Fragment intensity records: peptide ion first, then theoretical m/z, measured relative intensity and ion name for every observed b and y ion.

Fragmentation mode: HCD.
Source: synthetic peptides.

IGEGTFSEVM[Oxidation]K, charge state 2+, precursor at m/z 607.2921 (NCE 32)
147.113 46 y1
171.113 88 b2
294.148 57 y2
300.155 22 b3
357.177 5 b4
393.217 48 y3
457.718 3 y8(2+)
522.259 16 y4
550.750 5 y10(2+)
609.291 70 y5
756.360 61 y6
857.407 27 y7
914.429 72 y8
1043.471 24 y9
1100.493 100 y10

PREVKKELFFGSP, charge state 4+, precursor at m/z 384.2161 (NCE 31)
116.071 100 y1
203.103 4 y2
254.161 9 b2
369.735 3 b6(2+)
376.557 2 b9(3+)
383.204 9 b3
434.256 6 b7(2+)
482.272 10 b4
490.798 7 b8(2+)
564.332 13 b9(2+)
610.367 11 b5
637.866 2 b10(2+)
666.377 7 b11(2+)
738.462 2 b6
867.505 1 b7

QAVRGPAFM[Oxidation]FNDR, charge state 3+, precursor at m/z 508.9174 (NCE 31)
175.119 43 y1
200.103 5 b2
276.132 3 y4(2+)
290.146 6 y2
340.696 1 b7(2+)
349.650 9 y5(2+)
404.189 32 y3
414.230 1 b8(2+)
423.184 12 y6(2+)
512.294 4 b5
551.257 100 y4
613.790 8 y10(2+)
618.303 2 b11(2+)
680.384 14 b7
698.293 41 y5
698.843 22 y12(2+)
827.452 7 b8
845.361 10 y6
916.398 4 y7
1070.472 1 y9

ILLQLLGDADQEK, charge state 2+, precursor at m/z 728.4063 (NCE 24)
147.113 3 y1
227.175 48 b2
276.155 3 y2
340.259 18 b3
404.214 4 y3
438.209 1 y8(2+)
468.318 35 b4
494.751 1 y9(2+)
519.241 6 y4
558.780 8 y10(2+)
581.402 36 b5
590.278 12 y5
615.322 29 y11(2+)
671.864 3 y12(2+)
694.486 18 b6
705.305 13 y6
751.508 3 b7
762.326 100 y7
866.535 2 b8
875.411 67 y8
937.572 1 b9
988.495 48 y9
1052.599 1 b10
1116.553 23 y10
1180.657 1 b11
1229.637 23 y11
1309.700 1 b12
1342.721 2 y12

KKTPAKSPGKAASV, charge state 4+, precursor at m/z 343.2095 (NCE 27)
118.086 48 y1
129.102 100 b2(2+)
205.118 17 y2
257.197 8 b2
315.184 70 y7(2+)
327.719 16 b6(2+)
338.198 6 y11(3+)
371.235 20 b7(2+)
418.251 11 b13(3+)
448.272 19 b9(2+)
458.267 8 y10(2+)
526.335 13 b5
532.309 16 y6
629.362 18 y7